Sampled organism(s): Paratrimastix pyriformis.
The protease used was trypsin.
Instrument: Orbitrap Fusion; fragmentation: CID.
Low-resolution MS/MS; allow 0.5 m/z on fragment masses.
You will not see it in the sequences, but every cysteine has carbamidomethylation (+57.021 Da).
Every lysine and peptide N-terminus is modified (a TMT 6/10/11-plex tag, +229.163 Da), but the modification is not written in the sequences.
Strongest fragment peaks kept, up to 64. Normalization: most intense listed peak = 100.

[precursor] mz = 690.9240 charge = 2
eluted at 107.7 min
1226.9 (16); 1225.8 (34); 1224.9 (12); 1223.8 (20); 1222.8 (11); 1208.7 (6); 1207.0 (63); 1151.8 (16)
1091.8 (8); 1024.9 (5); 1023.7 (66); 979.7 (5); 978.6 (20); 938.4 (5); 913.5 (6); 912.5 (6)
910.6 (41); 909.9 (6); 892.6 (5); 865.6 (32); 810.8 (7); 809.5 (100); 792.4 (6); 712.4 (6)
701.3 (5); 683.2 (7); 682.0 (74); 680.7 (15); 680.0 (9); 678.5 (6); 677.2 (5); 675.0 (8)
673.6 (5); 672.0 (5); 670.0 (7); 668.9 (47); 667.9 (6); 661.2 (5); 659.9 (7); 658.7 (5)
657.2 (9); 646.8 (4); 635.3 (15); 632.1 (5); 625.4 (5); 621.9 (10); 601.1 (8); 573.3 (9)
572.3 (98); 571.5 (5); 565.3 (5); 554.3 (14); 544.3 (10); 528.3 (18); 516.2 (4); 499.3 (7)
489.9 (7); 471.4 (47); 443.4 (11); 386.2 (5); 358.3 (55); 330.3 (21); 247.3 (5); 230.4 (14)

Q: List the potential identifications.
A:
1. QLTPPVLLDR (99%)

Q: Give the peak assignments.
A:
330.3 a1
358.3 b1
386.2 y3-NH3
443.4 a2
471.4 b2
499.3 y4-NH3
554.3 b3-H2O
572.3 b3
573.3 b3 iso1
682.0 precursor-H2O^2+
712.4 y6
792.4 y7-NH3
809.5 y7
865.6 b6
892.6 y8-H2O
910.6 y8
978.6 b7
979.7 b7 iso1
1023.7 y9
1024.9 y9 iso1
1091.8 b8
1207.0 b9

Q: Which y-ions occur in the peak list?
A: y6, y7, y8 and y9.

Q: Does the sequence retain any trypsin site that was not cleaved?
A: Zero.

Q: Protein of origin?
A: Vacuolar protein sorting-associated protein 16 (PAPYR_4379, A0ABQ8UMW3), residues 439 to 448.